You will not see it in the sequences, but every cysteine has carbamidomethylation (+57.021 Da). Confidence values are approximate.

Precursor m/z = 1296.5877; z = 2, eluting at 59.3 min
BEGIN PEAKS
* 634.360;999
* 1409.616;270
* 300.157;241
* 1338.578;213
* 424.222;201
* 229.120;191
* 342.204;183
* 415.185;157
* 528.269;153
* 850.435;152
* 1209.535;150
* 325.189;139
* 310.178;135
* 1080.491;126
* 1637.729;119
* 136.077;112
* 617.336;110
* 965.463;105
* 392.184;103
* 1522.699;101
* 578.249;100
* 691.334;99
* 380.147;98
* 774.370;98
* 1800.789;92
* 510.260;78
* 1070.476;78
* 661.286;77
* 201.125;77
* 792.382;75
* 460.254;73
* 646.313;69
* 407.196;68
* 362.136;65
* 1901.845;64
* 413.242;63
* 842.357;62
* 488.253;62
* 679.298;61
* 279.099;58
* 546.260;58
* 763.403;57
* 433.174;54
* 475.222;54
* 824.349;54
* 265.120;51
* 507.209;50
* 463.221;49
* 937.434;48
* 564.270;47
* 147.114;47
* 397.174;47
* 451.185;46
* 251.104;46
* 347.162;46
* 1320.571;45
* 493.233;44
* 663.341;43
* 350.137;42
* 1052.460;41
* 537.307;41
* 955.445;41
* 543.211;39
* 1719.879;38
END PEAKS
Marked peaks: 147.114 (y1) | 310.178 (y2) | 424.222 (y3) | 537.307 (y4) | 634.360 (y5) | 763.403 (y6) | 850.435 (y7) | 965.463 (y8) | 1080.491 (y9) | 1209.535 (y10) | 1338.578 (y11) | 1409.616 (y12) | 1522.699 (y13) | 1637.729 (y14) | 1800.789 (y15) | 1901.845 (y16) | 229.120 (b2) | 342.204 (b3) | 413.242 (b4) | 528.269 (b5) | 691.334 (b6) | 792.382 (b7) | 955.445 (b8) | 1070.476 (b9) | 407.196 (y3-17) | 617.336 (y5-17) | 1320.571 (y11-18) | 510.260 (b5-18) | 774.370 (b7-18) | 937.434 (b8-18) | 1052.460 (b9-18) | 201.125 (a2) | 663.341 (a6) | 251.104 (DY-28 internal) | 265.120 (YT internal) | 279.099 (DY internal) | 300.157 (DLA internal) | 325.189 (PLN internal) | 350.137 (ADY internal) | 362.136 (DYT-18 internal) | 380.147 (DYT internal) | 392.184 (YDL internal) | 415.185 (DLAD internal) | 451.185 (ADYT internal) | 463.221 (LADY internal) | 488.253 (PLNY internal) | 493.233 (TYDL internal) | 543.211 (DYTY internal) | 136.077 (Imm-Y)
Candidate peptides:
#1 LDLADYTYDLAEEDDSEPLNYK	0.99
Mods: none
Molecular formula: C114H166N24O45
Precursor mass error: +6.5 ppm
Explained intensity: 87%
Backbone bonds with an ion: 20 of 21
From protein: Bone morphogenetic protein 1 (BMP1, P13497)
Protein positions: 23-44

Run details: Biological source: Homo sapiens. The technique used to fragment the peptides was HCD.